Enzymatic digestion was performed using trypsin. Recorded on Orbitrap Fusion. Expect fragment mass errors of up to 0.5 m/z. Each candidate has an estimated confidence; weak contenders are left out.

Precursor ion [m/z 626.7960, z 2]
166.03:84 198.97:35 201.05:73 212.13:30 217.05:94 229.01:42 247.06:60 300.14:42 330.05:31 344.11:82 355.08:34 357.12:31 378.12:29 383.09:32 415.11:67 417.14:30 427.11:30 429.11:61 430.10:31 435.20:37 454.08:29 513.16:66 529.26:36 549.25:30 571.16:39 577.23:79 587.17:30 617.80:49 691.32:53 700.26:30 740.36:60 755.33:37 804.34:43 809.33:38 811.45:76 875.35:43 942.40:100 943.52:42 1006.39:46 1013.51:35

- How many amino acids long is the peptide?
  A total of 11 residues.

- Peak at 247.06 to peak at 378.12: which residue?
  Gap: 131.06 | Match: methionine (M) | Residue mass: 131.04

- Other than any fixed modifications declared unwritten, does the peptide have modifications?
  Yes, it has oxidation on M2 and oxidation on M10.

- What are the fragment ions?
  229.01: b2-H2O
247.06: b2
378.12: b3
577.23: y5
617.80: precursor-H2O^2
691.32: y6
755.33: b7-H2O
804.34: y7
875.35: y8
1006.39: y9

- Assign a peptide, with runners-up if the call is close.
  VM[Oxidation]MAINPSAM[Oxidation]R
Reliability: very high, 98%

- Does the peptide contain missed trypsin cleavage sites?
  No.